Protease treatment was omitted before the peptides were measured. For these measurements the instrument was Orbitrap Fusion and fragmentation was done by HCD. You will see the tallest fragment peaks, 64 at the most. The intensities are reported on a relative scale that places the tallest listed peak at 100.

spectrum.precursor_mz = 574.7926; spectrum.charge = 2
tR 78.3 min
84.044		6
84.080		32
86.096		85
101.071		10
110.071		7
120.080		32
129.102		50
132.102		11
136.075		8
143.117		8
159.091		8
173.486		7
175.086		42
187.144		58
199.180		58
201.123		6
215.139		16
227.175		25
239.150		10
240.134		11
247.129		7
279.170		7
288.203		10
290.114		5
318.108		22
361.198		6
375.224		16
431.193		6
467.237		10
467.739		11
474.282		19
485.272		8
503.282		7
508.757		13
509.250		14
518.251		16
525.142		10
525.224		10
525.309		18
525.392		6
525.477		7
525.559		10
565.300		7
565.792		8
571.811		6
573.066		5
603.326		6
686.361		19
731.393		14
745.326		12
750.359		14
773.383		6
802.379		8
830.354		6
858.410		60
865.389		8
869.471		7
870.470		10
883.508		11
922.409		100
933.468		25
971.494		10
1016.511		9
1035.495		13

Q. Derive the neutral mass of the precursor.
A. That works out to 1147.571 Da: (m/z − 1.00728) × 2.

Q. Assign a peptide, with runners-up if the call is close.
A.
#1 LLGDM[+15.9949]EWRL (prob. 0.99)

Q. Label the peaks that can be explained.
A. Imm-E-H2O 84.044, Imm-L/I 86.096, y1 132.102, Imm-W 159.091, a2 199.180, b2 227.175, y2 288.203, y3 474.282, b8 2+ 509.250, y8 2+ 518.251, p-H2O 2+ 565.792, y4 603.326, y5-CH4SO 686.361, y5 750.359, y7-CH4SO 858.410, y6 865.389, y7 922.409, y8-CH4SO 971.494, y8 1035.495

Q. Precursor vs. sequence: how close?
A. The calculated value is m/z 574.7921, and the resulting error is +0.9 ppm.

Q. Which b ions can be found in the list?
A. b2 and b8.